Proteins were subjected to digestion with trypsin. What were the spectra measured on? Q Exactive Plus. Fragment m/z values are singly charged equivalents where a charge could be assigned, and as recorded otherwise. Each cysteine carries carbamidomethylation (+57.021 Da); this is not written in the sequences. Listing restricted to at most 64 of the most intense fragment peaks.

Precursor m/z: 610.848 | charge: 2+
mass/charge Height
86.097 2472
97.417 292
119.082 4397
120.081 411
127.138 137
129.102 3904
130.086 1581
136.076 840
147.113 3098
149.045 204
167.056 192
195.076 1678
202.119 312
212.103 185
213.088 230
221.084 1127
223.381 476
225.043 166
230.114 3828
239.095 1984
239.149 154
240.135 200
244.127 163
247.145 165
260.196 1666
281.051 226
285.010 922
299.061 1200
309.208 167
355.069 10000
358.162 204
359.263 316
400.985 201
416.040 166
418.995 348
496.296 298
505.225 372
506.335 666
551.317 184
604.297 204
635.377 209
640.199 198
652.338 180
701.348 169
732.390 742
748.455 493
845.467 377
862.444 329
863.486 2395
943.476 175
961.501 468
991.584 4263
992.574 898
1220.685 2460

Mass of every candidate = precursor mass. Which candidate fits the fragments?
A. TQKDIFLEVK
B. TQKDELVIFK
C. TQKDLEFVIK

Choice C (TQKDLEFVIK). Totals of matched b and y ions: 7 for A, 7 for B and 11 for C.

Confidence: 99%
Matched peaks: 86.10: immonium L/I; 120.08: immonium F; 129.10: y1-H2O; 130.09: y1-NH3; 147.11: y1; 202.12: a2; 212.10: b2-H2O; 213.09: b2-NH3; 230.11: b2; 247.15: int. FV; 260.20: y2; 358.16: int. DLE; 359.26: y3; 496.30: y8^2; 506.34: y4; 551.32: y9-H2O^2; 635.38: y5; 748.46: y6; 845.47: y7-H2O; 863.49: y7; 961.50: b8; 991.58: y8; 1220.69: prec